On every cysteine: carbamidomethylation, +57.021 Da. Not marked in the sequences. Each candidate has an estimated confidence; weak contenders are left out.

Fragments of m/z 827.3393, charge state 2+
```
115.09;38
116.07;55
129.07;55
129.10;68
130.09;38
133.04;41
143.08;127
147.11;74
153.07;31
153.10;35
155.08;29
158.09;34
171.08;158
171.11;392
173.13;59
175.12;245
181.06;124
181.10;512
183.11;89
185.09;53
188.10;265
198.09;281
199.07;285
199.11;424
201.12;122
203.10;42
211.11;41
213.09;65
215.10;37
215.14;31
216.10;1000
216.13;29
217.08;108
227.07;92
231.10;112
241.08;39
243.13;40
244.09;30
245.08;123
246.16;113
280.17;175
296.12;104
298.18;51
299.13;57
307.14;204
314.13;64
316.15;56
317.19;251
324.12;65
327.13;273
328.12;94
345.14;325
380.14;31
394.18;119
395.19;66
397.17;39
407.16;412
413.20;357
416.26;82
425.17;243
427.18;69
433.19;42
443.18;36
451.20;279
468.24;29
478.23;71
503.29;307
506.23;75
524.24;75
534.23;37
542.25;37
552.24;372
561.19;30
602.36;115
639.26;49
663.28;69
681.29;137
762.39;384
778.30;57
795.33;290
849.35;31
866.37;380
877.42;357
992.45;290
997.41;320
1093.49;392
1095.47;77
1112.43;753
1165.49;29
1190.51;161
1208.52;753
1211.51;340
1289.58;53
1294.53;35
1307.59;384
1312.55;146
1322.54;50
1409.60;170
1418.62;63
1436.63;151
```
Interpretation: EDPTVDMANETGSCK
Probability: 0.99
Also possible: none
Molecular formula: C64H104N18O29S2
Mass error: -1.1 ppm
Intensity explained: 38%
Cleavages seen: 13 of 14
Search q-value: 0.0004
Observed mass: 1652.664 Da
Peak annotations: y1-H2O at 129.10, y1-NH3 at 130.09, C(cam) immonium at 133.04, y1 at 147.11, a2 at 217.08, b2-H2O at 227.07, b2 at 245.08, internal-PTV-H2O at 280.17, internal-PTV at 298.18, y2 at 307.14, a3 at 314.13, internal-TVD at 316.15, b3-H2O at 324.12, internal-NET-H2O at 327.13, internal-NET at 345.14, y3 at 394.18, internal-DPTV at 413.20, b4-H2O at 425.17, y4-H2O at 433.19, b4 at 443.18, y4 at 451.20, b5-H2O at 524.24, y5-H2O at 534.23, b5 at 542.25, y5 at 552.24, b6-H2O at 639.26, y6-H2O at 663.28, y6 at 681.29, y7-NH3 at 778.30, y7 at 795.33, y8-NH3 at 849.35, y8 at 866.37, y9 at 997.41, y10 at 1112.43, y11 at 1211.51, y12-H2O at 1294.53, y12 at 1312.55, y13 at 1409.60

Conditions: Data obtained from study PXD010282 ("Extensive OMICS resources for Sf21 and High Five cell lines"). Species in the dataset: Spodoptera frugiperda and Trichoplusia ni. Experimental condition: strain: Sf21; material: cells; extract: tryptic peptides, high pH reversed-phase prefractionated; method: MaxQuant Andromeda peak list, HCD FTMS. Protease used: trypsin. Fragment m/z values are singly charged equivalents where a charge could be assigned, and as recorded otherwise.